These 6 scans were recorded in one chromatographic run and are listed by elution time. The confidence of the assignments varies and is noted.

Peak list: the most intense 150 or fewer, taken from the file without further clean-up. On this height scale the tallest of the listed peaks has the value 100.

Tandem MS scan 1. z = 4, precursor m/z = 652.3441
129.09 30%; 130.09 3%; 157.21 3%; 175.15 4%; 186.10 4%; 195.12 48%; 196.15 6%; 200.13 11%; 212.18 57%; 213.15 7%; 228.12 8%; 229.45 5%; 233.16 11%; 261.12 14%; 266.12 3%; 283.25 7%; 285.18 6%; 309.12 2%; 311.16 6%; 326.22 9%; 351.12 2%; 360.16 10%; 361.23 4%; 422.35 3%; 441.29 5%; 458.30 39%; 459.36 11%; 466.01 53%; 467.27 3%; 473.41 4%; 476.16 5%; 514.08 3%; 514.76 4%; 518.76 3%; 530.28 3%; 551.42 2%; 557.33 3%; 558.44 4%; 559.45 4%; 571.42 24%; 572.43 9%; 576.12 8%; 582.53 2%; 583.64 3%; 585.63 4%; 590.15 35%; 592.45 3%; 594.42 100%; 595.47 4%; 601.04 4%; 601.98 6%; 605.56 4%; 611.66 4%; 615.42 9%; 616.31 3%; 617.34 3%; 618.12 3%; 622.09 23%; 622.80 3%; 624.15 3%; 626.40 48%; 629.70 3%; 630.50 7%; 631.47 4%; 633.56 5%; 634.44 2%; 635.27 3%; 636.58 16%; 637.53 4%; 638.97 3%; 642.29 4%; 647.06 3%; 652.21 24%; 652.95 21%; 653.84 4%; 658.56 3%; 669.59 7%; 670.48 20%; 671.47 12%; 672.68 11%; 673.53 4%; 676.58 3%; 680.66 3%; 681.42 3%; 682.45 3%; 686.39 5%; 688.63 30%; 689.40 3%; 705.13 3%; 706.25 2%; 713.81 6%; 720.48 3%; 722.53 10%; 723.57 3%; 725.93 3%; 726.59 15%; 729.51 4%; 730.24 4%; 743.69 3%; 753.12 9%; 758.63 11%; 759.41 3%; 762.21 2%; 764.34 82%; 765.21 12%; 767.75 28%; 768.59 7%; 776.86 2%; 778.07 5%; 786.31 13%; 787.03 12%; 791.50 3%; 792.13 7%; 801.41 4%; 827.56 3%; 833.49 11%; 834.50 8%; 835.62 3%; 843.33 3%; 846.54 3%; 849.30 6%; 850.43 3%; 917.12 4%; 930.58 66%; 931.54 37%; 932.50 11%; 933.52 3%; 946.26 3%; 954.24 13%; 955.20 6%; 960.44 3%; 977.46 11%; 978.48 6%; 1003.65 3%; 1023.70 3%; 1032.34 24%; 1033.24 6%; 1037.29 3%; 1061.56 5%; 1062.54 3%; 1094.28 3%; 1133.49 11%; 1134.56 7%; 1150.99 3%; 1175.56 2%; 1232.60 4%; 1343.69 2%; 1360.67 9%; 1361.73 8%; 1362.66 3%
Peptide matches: no reliable match

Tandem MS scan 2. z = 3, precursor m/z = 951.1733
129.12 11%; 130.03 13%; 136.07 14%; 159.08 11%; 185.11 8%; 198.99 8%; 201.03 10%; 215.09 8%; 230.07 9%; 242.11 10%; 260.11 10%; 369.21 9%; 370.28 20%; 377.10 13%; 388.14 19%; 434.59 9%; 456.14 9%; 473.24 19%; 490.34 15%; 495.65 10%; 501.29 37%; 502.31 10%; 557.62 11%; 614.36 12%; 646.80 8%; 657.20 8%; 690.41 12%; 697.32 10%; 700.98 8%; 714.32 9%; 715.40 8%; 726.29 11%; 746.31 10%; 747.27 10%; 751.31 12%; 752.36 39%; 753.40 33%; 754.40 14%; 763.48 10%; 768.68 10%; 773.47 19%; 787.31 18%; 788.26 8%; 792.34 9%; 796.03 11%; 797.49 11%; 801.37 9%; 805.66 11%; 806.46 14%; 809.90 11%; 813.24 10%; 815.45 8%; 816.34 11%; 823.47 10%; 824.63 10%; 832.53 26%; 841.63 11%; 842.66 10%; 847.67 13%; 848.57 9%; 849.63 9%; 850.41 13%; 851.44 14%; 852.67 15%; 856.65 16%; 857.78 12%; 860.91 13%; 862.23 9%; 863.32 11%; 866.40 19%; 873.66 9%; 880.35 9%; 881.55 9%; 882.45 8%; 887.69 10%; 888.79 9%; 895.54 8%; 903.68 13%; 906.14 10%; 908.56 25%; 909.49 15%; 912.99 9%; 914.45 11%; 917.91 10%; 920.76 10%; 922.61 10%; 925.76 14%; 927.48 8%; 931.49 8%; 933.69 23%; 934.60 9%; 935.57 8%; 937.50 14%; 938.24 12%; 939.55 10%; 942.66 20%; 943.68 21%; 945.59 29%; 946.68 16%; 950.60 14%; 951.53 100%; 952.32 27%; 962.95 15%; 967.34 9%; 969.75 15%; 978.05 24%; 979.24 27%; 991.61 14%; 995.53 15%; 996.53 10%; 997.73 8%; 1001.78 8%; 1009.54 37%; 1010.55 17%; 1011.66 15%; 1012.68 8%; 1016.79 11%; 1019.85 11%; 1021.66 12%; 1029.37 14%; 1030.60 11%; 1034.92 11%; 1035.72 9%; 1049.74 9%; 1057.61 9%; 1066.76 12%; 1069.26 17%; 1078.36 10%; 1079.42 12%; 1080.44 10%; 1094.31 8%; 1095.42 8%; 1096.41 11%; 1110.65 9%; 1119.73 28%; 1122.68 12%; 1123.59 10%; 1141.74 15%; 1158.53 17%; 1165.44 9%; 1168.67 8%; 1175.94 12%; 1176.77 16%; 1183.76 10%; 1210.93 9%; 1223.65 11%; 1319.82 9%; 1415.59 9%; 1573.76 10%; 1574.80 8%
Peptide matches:
* (carb)-DTQLITVDEKLDITTLTGVPEEHIK [80%]
Peaks accounted for: {"129.12": "y1-H2O", "159.08": "b1", "242.11": "b2-H2O or y2-H2O", "260.11": "b2 or y2", "388.14": "b3", "501.29": "b4", "502.31": "b4 M+1", "614.36": "b5", "697.32": "b6-H2O", "752.36": "y6", "851.44": "y7", "908.56": "y8", "909.49": "y8 M+1", "912.99": "b16-H2O++", "1009.54": "y9", "1010.55": "y9 M+1", "1019.85": "y18++", "1069.26": "y19++", "1119.73": "y20++", "1122.68": "y10", "1123.59": "y10 M+1", "1223.65": "y11"}

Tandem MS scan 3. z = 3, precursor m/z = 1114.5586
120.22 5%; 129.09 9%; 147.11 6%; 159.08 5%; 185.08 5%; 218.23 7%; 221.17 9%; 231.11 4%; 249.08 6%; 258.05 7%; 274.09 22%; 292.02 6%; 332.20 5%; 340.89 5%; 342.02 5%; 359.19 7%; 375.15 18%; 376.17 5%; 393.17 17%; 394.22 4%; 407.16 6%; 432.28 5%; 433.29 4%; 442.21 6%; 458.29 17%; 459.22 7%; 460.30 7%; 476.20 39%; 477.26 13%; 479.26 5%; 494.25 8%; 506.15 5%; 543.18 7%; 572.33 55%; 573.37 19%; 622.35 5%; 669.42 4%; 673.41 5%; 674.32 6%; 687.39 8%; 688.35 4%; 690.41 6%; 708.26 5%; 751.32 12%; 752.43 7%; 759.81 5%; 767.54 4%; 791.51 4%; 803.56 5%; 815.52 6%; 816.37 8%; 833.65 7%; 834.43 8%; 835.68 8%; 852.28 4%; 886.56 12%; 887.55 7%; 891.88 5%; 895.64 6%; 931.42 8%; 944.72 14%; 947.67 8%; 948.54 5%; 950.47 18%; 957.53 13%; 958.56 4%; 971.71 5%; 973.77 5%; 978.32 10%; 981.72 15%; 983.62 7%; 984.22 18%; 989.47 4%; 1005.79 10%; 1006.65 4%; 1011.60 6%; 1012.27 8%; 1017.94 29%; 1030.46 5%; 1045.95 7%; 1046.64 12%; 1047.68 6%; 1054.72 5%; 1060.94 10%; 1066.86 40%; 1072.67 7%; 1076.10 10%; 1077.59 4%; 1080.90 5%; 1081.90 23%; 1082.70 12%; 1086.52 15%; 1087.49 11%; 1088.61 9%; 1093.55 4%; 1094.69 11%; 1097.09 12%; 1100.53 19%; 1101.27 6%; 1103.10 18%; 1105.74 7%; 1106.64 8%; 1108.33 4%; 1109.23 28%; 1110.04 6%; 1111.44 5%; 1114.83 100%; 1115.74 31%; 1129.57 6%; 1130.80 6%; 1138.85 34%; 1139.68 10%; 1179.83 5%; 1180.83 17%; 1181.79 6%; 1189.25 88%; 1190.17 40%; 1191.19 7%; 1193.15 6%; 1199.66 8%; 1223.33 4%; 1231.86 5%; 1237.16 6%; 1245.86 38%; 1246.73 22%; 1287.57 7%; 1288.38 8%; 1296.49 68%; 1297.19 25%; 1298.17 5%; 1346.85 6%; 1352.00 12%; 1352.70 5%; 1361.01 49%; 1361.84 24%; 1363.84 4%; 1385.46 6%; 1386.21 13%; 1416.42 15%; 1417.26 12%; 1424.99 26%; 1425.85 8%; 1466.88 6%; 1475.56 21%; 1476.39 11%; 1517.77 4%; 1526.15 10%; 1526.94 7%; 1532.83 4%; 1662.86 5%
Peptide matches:
* (carb)-TFTTQETITNAETAKEWFLEAAKDPSAVAK [80%]
Peaks accounted for: {"120.22": "immonium F", "129.09": "y1-H2O", "147.11": "y1", "218.23": "y2", "274.09": "b2-H2O", "292.02": "b2", "375.15": "b3-H2O", "376.17": "b3-H2O M+1", "393.17": "b3", "394.22": "b3 M+1", "458.29": "y5-NH3", "476.20": "b4-H2O", "477.26": "b4-H2O M+1", "494.25": "b4", "572.33": "y6", "573.37": "y6 M+1", "622.35": "b5", "669.42": "y7-H2O", "687.39": "y7", "688.35": "y7 M+1", "751.32": "b6", "752.43": "b6 M+1", "815.52": "y8", "834.43": "b7-H2O", "852.28": "b7", "886.56": "y9", "887.55": "y9 M+1", "895.64": "y16++", "931.42": "y17++", "957.53": "y10", "958.56": "y10 M+1", "981.72": "y18++", "984.22": "y27+++", "1017.94": "y28+++", "1066.86": "y29+++", "1081.90": "y20++", "1086.52": "y11", "1087.49": "y11 M+1", "1138.85": "y21++", "1189.25": "y22++", "1193.15": "b20++", "1199.66": "y12", "1245.86": "y23++", "1296.49": "y24++", "1346.85": "y13", "1361.01": "y25++", "1424.99": "y26++", "1475.56": "y27++", "1526.15": "y28++", "1532.83": "y14"}

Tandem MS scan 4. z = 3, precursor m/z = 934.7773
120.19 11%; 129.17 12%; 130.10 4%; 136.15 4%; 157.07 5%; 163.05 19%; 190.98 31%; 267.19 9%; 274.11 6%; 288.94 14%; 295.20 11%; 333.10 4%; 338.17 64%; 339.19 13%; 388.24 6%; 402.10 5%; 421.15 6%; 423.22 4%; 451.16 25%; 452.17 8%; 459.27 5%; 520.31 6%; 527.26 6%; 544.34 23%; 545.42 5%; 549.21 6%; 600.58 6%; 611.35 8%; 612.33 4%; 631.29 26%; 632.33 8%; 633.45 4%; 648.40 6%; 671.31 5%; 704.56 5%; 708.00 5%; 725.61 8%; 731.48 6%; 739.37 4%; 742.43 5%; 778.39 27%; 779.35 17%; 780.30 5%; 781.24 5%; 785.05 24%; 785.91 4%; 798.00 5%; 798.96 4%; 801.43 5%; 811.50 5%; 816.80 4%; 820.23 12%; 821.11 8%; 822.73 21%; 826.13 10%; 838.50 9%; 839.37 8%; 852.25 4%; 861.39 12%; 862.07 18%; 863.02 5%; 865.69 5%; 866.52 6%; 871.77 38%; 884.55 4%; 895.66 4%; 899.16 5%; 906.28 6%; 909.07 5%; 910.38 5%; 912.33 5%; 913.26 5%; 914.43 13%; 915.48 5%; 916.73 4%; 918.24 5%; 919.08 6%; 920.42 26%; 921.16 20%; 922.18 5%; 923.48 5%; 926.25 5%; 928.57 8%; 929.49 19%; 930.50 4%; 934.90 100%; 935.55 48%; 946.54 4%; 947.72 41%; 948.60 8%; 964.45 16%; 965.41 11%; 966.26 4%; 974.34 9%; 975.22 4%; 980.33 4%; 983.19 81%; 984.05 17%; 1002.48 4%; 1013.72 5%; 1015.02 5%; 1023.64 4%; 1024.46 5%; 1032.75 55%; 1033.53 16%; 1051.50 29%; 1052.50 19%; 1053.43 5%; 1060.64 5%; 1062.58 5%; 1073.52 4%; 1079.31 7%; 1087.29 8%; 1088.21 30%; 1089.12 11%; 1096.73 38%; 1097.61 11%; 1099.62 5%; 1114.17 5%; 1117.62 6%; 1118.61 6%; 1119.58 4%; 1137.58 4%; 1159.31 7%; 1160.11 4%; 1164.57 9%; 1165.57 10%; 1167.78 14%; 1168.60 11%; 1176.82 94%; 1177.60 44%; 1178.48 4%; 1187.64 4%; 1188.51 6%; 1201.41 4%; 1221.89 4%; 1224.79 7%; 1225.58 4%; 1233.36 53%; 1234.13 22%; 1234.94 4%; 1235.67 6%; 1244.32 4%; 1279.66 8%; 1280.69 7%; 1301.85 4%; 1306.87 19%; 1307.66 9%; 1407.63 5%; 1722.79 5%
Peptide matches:
* (carb)-FFLC(cam)QVAGDAKDKDISWFSPNGEK [80%]
Peaks accounted for: {"120.19": "immonium F", "129.17": "y1-H2O", "163.05": "a1", "190.98": "b1", "333.10": "y3", "338.17": "b2", "423.22": "a3", "451.16": "b3", "452.17": "b3 M+1", "527.26": "y5-NH3", "544.34": "y5", "545.42": "y5 M+1", "611.35": "b4", "612.33": "b4 M+1", "631.29": "y6", "632.33": "y6 M+1", "704.56": "y12++", "739.37": "b5", "778.39": "y7", "779.35": "y7 M+1", "785.05": "y21+++", "820.23": "b14++", "822.73": "y22+++", "826.13": "y14++", "838.50": "b6", "861.39": "y15++", "871.77": "y23+++", "919.08": "y16++", "920.42": "b16++", "946.54": "y8-H2O", "947.72": "y17++", "964.45": "y8", "965.41": "y8 M+1", "983.19": "y18++", "1032.75": "y19++", "1051.50": "y9", "1052.50": "y9 M+1", "1096.73": "y20++", "1164.57": "y10", "1167.78": "y21-H2O++", "1176.82": "y21++", "1233.36": "y22++", "1235.67": "b21++", "1279.66": "y11", "1306.87": "y23++", "1407.63": "y12"}

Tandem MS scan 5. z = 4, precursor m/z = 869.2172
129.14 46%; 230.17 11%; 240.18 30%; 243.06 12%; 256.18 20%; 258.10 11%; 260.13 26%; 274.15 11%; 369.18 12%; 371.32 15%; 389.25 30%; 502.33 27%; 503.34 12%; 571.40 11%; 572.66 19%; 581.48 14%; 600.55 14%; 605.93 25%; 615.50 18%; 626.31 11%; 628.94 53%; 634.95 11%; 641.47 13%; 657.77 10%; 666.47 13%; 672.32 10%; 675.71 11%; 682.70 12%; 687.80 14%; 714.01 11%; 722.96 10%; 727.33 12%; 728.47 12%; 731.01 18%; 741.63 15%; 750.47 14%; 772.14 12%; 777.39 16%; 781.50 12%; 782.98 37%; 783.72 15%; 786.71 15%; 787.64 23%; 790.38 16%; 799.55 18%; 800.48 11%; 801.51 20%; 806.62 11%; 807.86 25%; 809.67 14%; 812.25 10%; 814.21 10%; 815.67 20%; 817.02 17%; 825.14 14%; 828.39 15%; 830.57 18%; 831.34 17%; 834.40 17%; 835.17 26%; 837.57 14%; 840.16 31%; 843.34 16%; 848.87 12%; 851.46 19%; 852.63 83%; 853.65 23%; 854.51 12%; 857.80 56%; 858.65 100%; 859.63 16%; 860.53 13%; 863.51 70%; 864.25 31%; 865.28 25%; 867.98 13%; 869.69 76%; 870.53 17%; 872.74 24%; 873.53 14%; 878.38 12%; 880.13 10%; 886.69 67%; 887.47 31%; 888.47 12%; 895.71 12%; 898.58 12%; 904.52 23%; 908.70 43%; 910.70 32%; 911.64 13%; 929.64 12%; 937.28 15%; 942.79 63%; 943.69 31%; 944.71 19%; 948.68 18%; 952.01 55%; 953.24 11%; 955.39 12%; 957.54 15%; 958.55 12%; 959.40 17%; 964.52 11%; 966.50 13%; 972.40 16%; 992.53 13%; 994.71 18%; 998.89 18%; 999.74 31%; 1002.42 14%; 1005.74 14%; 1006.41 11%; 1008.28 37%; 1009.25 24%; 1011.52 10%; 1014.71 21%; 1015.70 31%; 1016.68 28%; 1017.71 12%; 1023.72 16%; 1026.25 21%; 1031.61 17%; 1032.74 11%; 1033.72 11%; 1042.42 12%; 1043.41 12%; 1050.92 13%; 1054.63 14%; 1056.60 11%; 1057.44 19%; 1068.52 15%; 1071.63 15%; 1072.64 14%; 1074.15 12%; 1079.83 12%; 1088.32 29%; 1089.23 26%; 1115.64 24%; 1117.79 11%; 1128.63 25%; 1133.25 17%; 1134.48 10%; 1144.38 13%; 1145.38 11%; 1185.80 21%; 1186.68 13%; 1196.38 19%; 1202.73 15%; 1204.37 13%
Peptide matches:
* (carb)-IVVHMAHALKPGEFGLASIC(cam)NGGGGASALLIEKL [20%]
* IVVHMAHALK(carb)PGEFGLASIC(cam)NGGGGASALLIEKL [10%]
Peaks accounted for (top candidate): {"129.14": "a1", "256.18": "b2", "260.13": "y2", "389.25": "y3", "502.33": "y4", "503.34": "y4 M+1", "615.50": "y5", "728.47": "y6", "782.98": "b22+++", "799.55": "y7", "800.48": "y7 M+1", "830.57": "y17++", "840.16": "b25+++", "886.69": "y8", "952.01": "b18++", "957.54": "y9", "958.55": "y9 M+1", "1008.28": "b19++", "1014.71": "y10", "1015.70": "b9", "1071.63": "y11", "1088.32": "b20++", "1117.79": "y23++", "1128.63": "y12", "1185.80": "y13", "1186.68": "y13 M+1"}

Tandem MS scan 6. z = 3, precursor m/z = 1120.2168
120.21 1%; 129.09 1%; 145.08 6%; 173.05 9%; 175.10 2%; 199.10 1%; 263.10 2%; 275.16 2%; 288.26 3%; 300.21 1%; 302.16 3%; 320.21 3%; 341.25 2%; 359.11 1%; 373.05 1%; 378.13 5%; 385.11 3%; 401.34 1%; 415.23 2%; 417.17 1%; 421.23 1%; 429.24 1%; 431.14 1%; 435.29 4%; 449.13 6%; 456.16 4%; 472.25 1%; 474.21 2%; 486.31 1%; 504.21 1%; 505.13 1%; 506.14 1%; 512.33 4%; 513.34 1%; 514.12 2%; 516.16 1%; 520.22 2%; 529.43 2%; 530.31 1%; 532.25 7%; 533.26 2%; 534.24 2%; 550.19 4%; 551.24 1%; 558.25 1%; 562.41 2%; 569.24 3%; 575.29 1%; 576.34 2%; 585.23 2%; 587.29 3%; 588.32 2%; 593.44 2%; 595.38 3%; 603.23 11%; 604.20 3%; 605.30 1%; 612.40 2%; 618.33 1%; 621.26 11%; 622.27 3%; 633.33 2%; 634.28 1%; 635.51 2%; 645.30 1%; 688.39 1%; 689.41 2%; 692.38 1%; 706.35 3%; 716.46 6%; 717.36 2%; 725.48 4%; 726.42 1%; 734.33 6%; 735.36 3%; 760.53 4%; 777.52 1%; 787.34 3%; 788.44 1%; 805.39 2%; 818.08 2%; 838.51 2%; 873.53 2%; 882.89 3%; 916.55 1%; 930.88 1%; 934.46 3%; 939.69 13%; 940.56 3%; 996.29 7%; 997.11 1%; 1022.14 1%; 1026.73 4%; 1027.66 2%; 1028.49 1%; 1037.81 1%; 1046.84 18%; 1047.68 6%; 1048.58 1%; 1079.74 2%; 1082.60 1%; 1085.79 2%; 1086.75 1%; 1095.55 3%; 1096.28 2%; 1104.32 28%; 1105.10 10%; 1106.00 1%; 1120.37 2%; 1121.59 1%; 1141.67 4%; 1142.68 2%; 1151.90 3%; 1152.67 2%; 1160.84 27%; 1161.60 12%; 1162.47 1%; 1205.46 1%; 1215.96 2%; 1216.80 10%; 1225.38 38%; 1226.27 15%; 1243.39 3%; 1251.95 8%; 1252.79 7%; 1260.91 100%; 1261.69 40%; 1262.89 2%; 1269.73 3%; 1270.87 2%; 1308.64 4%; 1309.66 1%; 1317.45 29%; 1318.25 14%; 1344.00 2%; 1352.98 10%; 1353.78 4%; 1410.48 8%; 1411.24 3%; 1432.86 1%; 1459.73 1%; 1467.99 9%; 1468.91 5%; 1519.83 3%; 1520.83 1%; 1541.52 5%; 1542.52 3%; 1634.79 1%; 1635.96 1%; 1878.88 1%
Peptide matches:
* TAFDDAIAELDTLNEDSYKDSTLIM(cam)QLLR [55%]
* TAFDDAIAELDTLNE(cam)DSYKDSTLIMQLLR [5%]
* TAFDDAIAELDTLNED(cam)SYKDSTLIMQLLR [5%]
Peaks accounted for (top candidate): {"145.08": "a2", "173.05": "b2", "288.26": "y2", "302.16": "b3-H2O", "320.21": "b3", "435.29": "b4", "512.33": "y4-NH3", "513.34": "y4-NH3 M+1", "532.25": "b5-H2O", "533.26": "b5-H2O M+1", "550.19": "b5", "551.24": "b5 M+1", "603.23": "b6-H2O", "604.20": "b6-H2O M+1", "621.26": "b6", "622.27": "b6 M+1", "706.35": "a7", "716.46": "b7-H2O", "734.33": "b7", "735.36": "b7 M+1", "787.34": "b8-H2O", "788.44": "b8-H2O M+1", "934.46": "b9", "1026.73": "y8-H2O", "1027.66": "y8-H2O M+1", "1519.83": "y12-H2O", "1520.83": "y12-H2O M+1"}

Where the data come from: Material from Mus musculus was analysed. Proteolysis: trypsin. Acquired on Orbitrap Fusion ETD with HCD. The fragment scans are low resolution (about ±0.5 m/z).